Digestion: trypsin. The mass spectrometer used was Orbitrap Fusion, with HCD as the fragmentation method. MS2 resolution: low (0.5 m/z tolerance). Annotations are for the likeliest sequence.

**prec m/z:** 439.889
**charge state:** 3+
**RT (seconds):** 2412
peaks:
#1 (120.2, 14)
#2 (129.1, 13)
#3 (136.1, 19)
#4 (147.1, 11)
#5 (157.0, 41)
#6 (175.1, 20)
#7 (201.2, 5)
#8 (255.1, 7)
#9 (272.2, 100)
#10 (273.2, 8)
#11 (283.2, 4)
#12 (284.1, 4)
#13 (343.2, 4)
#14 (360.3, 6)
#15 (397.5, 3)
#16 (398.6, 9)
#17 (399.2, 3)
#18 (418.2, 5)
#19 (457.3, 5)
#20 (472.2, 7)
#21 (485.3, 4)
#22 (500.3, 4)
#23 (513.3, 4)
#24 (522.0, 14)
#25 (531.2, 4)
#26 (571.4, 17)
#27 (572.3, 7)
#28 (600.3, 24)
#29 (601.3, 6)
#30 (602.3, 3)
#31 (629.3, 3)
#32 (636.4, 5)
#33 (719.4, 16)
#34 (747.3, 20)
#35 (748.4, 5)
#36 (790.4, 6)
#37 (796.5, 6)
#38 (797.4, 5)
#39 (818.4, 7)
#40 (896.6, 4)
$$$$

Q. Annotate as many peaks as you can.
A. 175.1 y1 +R, 272.2 y2 +P, 500.3 y4 +LD, 571.4 y5 +A, 343.2 b3 +DAR, 472.2 b4 +E, 600.3 b6 +AG, 747.3 b7 +F, 818.4 b8 +A, 157.0 y1-H2O, 255.1 y2-NH3, 457.3 b9-H2O++, 719.4 a7, 120.2 imm. F, 601.3 b6 iso1, 748.4 b7 iso1

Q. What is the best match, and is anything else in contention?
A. DAREAGFALDPR
ID confidence: 99%
Alternative assignments: n/a

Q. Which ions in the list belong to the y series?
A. y1, y2, y4 and y5.